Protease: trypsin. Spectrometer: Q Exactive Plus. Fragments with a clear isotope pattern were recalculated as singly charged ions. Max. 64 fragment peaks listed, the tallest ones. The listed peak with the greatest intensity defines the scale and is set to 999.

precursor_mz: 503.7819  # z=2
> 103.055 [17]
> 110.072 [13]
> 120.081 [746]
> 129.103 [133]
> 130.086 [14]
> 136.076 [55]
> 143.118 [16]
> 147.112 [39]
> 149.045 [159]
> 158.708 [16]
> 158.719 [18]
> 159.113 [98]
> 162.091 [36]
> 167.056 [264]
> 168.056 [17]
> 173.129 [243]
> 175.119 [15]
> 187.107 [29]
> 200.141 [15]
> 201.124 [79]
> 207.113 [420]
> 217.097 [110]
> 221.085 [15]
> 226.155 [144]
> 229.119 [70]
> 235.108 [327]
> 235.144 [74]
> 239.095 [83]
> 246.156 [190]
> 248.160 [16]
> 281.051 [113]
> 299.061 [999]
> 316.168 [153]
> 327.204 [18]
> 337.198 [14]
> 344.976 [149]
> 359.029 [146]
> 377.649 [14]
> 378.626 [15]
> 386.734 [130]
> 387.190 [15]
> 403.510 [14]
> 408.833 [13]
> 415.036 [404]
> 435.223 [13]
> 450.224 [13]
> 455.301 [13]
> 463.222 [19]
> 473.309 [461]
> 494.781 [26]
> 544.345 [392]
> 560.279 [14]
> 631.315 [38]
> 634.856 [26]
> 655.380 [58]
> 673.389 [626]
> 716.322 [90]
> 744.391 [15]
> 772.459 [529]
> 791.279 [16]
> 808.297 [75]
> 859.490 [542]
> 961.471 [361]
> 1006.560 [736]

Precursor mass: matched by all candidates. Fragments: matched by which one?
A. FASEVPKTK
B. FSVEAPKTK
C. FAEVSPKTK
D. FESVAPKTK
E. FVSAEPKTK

Option B: FSVEAPKTK. Compare the matched b and y ions: 5 for A, 12 for B, 5 for C, 7 for D and 7 for E.

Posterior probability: 99%
Matched peaks: imm(F) at 120.08, p at 1006.56, y6 at 673.39, y8 at 859.49, y7 at 772.46, y4 at 473.31, a2 at 207.11, y5 at 544.35, b2 at 235.11, b3-H2O at 316.17, internal-PK at 226.16, y1-H2O at 129.10, y7++ at 386.73, b2-H2O at 217.10, internal-SV-CO at 159.11, internal-VE-CO at 201.12, internal-VE at 229.12, y6-H2O at 655.38, y1 at 147.11, b6 at 631.32, internal-SV at 187.11, p-H2O++ at 494.78, b4 at 463.22, internal-PKT at 327.20, y2 at 248.16, internal-SVEA at 387.19, y6++ at 337.20, y1-NH3 at 130.09, a4 at 435.22, y4-H2O at 455.30